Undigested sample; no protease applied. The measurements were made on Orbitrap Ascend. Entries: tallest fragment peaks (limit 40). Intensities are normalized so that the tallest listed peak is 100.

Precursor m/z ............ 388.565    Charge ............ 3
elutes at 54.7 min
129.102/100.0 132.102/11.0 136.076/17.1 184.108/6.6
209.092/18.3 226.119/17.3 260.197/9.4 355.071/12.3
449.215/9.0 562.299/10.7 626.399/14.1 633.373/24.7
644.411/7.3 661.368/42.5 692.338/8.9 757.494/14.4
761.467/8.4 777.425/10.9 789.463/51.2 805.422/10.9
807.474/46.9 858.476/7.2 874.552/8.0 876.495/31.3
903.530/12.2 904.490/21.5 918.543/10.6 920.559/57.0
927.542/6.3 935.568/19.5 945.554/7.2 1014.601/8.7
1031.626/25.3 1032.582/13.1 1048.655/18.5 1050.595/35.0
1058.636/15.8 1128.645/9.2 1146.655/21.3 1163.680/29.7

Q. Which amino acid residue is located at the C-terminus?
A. Residue: leucine or isoleucine (L/I).

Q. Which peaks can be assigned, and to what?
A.
mz,ion
920.559,y7
876.495,a7
1163.680,precursor
1031.626,y8-NH3
904.490,b7
1048.655,y8
226.119,b2-H2O
136.076,Y immonium
757.494,y6
1032.582,b8
903.530,y7-NH3
132.102,y1
777.425,a6
805.422,b6
562.299,internal YERL
260.197,y2
449.215,internal YER
692.338,b5

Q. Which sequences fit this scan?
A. DKYERLVKL - confident, 99%

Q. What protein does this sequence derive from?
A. Translin-associated protein X (TSNAX, Q99598), residues 51 to 59.

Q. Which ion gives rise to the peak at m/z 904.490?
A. m/z 904.490 is labelled b7, which refers to the first 7 residues (DKYERLV), charge 1+.